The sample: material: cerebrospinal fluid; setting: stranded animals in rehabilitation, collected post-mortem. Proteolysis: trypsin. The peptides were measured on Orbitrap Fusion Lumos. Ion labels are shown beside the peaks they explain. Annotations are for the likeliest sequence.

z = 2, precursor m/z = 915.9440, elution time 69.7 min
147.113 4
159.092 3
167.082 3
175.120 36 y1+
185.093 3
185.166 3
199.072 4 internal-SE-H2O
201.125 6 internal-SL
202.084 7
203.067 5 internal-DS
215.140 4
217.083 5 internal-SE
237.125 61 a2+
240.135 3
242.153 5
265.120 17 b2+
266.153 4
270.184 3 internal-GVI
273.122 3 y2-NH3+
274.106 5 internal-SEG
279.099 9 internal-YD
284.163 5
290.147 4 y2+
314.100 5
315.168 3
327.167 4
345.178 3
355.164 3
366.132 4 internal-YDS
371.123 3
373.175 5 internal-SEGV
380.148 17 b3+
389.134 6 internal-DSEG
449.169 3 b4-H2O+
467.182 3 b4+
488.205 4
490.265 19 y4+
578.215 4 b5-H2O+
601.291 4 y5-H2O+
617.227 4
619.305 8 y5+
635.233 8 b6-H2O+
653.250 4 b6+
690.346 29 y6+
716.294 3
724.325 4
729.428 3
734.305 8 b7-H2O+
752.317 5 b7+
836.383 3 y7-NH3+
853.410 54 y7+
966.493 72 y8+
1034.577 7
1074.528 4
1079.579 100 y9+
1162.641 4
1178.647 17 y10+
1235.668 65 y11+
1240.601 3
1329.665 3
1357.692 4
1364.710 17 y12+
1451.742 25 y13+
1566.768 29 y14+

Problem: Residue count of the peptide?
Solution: It has 16 residues.

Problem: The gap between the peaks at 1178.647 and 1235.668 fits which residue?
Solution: A residue mass of 57.021, that of glycine (G), matches the observed gap of 57.021.

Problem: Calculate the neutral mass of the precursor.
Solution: The expression (m/z − 1.00728) × 2 evaluates to 1829.873 Da.

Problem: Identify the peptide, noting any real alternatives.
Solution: TYDSEGVILYAESLDR
ID confidence: almost certain, 99%

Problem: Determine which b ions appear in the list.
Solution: b2, b3, b4, b6 and b7.

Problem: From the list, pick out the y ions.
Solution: y1, y2, y4, y5, y6, y7, y8, y9, y10, y11, y12, y13 and y14.

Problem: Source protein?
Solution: Vitamin K-dependent protein S (PROS1, A0A6J2CBQ4), residues 331 to 346.

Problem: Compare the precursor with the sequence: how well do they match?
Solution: Calculated m/z 915.9414 implies an error of +2.8 ppm.